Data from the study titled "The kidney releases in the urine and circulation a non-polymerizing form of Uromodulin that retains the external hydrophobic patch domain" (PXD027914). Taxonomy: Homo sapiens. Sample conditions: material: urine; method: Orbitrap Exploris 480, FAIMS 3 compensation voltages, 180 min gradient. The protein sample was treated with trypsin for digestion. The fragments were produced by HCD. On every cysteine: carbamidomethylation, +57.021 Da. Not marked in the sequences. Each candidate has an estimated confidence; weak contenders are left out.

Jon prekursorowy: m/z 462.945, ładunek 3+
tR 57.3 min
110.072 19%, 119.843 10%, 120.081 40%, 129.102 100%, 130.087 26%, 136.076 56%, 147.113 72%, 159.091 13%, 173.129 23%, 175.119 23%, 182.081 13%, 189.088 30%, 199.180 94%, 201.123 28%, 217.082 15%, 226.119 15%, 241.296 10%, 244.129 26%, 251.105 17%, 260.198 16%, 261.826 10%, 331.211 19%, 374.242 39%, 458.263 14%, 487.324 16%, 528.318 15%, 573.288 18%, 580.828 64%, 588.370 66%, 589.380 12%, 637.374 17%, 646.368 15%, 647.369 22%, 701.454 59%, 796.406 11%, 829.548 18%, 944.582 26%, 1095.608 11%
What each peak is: 147.113 y1 +K, 260.198 y2 +I, 374.242 y4 +GG, 487.324 y5 +I, 588.370 y6 +T, 701.454 y7 +L, 829.548 y8 +K, 944.582 y9 +D, 580.828 y11++ +SE, 637.374 y12++ +L, 129.102 y1-H2O, 130.087 y1-NH3, 528.318 y10-H2O++, 199.180 a2, 173.129 int LS-CO, 189.088 int SE-CO, 201.123 int LS, 217.082 int SE, 244.129 int DK, 458.263 int DKLT
Peptide: ILSEDKLTIGGIK (confidence 99%)
Modified residues: none
Share of listed intensity explained: 70%
Backbone bonds with an ion: 10 of 12
Protein match: Napsin-A (NAPSA, O96009)
Location: 149-161
Termini: one end was not made by the enzyme
Residues the ladder does not order: S3-E4